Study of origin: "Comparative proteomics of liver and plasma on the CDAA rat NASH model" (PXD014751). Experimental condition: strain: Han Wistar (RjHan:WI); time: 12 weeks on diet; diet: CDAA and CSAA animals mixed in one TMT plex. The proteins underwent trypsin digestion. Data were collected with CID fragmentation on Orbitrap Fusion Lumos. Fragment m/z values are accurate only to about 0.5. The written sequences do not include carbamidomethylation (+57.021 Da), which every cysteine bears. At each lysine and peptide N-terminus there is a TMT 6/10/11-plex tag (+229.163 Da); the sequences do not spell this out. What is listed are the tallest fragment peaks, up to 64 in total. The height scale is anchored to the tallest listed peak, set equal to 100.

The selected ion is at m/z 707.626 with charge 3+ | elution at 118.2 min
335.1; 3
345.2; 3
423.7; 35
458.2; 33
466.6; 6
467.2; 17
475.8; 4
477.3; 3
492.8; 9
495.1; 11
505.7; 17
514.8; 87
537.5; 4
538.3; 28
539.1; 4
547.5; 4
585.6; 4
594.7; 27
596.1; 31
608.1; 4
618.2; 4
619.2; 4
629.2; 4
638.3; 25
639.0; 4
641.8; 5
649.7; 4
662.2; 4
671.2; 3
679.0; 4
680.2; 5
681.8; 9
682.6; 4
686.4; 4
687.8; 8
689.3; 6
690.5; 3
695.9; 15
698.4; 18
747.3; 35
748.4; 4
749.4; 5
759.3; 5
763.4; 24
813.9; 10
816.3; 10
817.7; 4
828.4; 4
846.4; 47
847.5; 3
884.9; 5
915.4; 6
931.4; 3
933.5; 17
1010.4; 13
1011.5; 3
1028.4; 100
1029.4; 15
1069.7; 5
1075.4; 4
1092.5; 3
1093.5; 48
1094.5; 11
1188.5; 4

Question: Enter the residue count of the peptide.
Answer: 15 residues in total.

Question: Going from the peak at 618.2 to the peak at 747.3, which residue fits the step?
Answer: The difference is 129.1, which corresponds to glutamate (E), residue mass 129.0.

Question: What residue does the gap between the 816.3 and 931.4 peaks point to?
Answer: Between the peaks lies a gap of 115.1, matching aspartate (D), for which the residue mass is 115.0.

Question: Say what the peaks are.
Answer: 335.1 is y2, 423.7 is b5++, 467.2 is b6++, 495.1 is y3, 505.7 is y8-H2O++, 514.8 is y8++, 538.3 is b7-H2O++, 594.7 is y9++, 596.1 is y4, 618.2 is b3, 638.3 is y10++, 681.8 is b10++, 687.8 is y11++, 747.3 is b4, 748.4 is b4 isotope, 759.3 is y5, 763.4 is b11++, 813.9 is b12++, 816.3 is y6, 828.4 is b5-H2O, 846.4 is b5, 847.5 is b5 isotope, 884.9 is b13-H2O++, 915.4 is b6-H2O, 931.4 is y7, 933.5 is b6, 1010.4 is y8-H2O, 1011.5 is y8-H2O isotope, 1028.4 is y8, 1029.4 is y8 isotope, 1075.4 is b7-H2O, 1093.5 is b7, 1094.5 is b7 isotope, 1188.5 is y9

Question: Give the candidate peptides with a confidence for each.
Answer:
* CDLEVSCPDGYTCCR 0.99

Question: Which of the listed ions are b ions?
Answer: b3, b4, b5, b6, b7, b10, b11 and b12.